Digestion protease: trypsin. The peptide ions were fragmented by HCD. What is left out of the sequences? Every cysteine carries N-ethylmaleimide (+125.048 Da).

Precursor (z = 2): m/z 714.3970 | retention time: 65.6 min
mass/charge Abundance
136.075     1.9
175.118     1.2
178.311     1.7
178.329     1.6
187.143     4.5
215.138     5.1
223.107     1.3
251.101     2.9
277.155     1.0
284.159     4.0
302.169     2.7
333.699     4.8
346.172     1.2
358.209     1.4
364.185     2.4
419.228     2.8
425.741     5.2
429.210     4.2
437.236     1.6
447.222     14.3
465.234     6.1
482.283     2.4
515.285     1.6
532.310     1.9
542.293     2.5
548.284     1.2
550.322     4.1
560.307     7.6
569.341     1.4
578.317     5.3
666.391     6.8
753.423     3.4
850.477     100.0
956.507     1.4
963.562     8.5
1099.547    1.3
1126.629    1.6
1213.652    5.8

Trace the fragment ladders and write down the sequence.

The precursor, m/z 714.3970 with charge state 2+, has neutral mass 1426.779 Da.

y-ion ladder, read starting at the C-terminus, from H2O plus a proton (19.018):
y1 175.118: +156.100 = R
y? 569.341: +394.223 = an unassigned stretch
y? 666.391: +97.050 = P
y? 753.423: +87.032 = S
y? 850.477: +97.054 = P
y? 963.562: +113.085 = L/I
y? 1126.629: +163.067 = Y
y? 1213.652: +87.023 = S
Between the last y ion and the whole peptide (MH+): 214.13 = tentatively L/I + T, order unknown

From a start of one proton (1.007), the b ions read from the N-terminal end:
b2 215.138: +214.131 = tentatively L/I + T, order unknown
b3 302.169: +87.031 = S
b4 465.234: +163.065 = Y
b5 578.317: +113.083 = L/I
b? 956.507: +378.190 = an unassigned stretch

Given the precursor mass, the b ion at 956.507 and the y ion at 569.341 break bonds that are 97.05 apart: P
Given the precursor mass, the b ion at 956.507 and the y ion at 175.118 break bonds that are 297.17 apart: an unassigned stretch

What the steps support is [gap 214.131]SYLPSPP[gap 297.17]R; they leave the rest open. I and L are not distinguished.

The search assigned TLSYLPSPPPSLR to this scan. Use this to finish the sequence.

TL weighs 214.132, for the gap of 214.131.
PSL weighs 297.169, for the gap of 297.17.
Peptide mass: 1426.782 Da (calculated).

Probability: 99%
Peak annotations:
136.075 → imm Y
175.118 → y1
187.143 → a2
215.138 → b2
223.107 → int. SY-CO
251.101 → int. SY
277.155 → int. YL
284.159 → b3-H2O
302.169 → b3
333.699 → y6++
346.172 → int. LSY-H2O
358.209 → y3-NH3
364.185 → int. LSY
425.741 → y8++
437.236 → a4
447.222 → b4-H2O
465.234 → b4
482.283 → y9++
550.322 → a5
560.307 → b5-H2O
569.341 → y5
578.317 → b5
666.391 → y6
753.423 → y7
850.477 → y8
956.507 → b9
963.562 → y9
1126.629 → y10
1213.652 → y11